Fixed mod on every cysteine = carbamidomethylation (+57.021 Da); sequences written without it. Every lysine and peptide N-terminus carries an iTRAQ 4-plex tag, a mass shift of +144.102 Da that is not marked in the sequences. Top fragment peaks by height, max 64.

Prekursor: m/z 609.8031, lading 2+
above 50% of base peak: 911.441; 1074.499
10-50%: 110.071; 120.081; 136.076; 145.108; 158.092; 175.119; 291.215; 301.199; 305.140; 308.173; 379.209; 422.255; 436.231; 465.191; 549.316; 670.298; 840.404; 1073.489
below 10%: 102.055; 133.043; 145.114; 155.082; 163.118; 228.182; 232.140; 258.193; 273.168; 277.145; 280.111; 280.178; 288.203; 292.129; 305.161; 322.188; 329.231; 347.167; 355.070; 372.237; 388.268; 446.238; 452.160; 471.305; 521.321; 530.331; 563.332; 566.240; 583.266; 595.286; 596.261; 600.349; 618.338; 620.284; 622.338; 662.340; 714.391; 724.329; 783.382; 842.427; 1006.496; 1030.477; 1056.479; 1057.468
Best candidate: YAGLSTCFR (confident, 99%)
Molecular formula: C51[13C]3H83N14[15N]O15S | Calculated monoisotopic mass: 1217.5985 Da | Mass error: -5.6 ppm | Share of listed intensity explained: 45% | Bond coverage: 7 of 8 | Neutral mass: 1217.592 Da | Order not fixed by the main ion series: T6-C7
Peaks accounted for: {"y1": 175.119, "y2": 322.188, "y4": 583.266, "y5": 670.298, "y6": 783.382, "y7": 840.404, "y8": 911.441, "b1": 308.173, "b2": 379.209, "b3": 436.231, "b4": 549.316, "y1-NH3": 158.092, "y2-NH3": 305.161, "y3-NH3": 465.191, "y4-NH3": 566.240, "b5-H2O": 618.338, "a1": 280.178, "a4": 521.321, "Imm-F": 120.081, "Imm-C(cam)": 133.043, "Imm-Y": 136.076, "whole tag": 145.108}

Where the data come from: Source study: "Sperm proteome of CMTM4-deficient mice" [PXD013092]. The sample analysed here came from Mus musculus. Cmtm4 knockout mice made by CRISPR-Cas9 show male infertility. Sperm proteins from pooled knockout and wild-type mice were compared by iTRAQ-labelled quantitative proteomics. The proteins were cleaved with trypsin. Analysis was carried out on Q Exactive.